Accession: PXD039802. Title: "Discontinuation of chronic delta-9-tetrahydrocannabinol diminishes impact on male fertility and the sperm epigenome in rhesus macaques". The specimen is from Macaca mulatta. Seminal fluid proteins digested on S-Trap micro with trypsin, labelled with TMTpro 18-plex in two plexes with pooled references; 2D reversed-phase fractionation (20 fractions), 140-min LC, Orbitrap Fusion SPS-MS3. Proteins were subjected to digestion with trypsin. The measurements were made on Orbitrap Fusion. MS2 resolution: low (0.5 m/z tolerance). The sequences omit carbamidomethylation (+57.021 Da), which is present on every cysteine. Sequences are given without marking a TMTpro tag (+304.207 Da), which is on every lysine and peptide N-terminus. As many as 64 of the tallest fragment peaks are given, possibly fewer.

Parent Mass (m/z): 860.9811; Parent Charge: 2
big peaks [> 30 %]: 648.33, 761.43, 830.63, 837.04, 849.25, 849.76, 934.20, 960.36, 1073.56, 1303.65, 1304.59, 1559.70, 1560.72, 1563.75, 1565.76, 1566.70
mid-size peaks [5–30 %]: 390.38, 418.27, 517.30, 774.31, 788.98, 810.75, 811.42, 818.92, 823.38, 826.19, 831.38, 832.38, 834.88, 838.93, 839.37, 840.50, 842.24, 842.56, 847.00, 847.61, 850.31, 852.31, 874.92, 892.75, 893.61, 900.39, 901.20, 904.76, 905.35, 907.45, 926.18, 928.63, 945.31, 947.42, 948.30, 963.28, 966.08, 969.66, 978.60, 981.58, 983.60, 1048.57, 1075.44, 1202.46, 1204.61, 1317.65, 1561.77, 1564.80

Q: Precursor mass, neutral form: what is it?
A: It comes to 1719.948 Da, via (m/z − 1.00728) × 2.

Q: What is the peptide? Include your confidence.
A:
  ITEIWQELTQR 0.99

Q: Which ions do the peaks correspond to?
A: 390.38: a_1; 418.27: b_1; 517.30: y_4; 648.33: b_3; 761.43: b_4; 774.31: y_6; 947.42: b_5; 960.36: y_7; 1073.56: y_8; 1075.44: b_6; 1202.46: y_9; 1204.61: b_7; 1303.65: y_10; 1304.59: y_10 M+1; 1317.65: b_8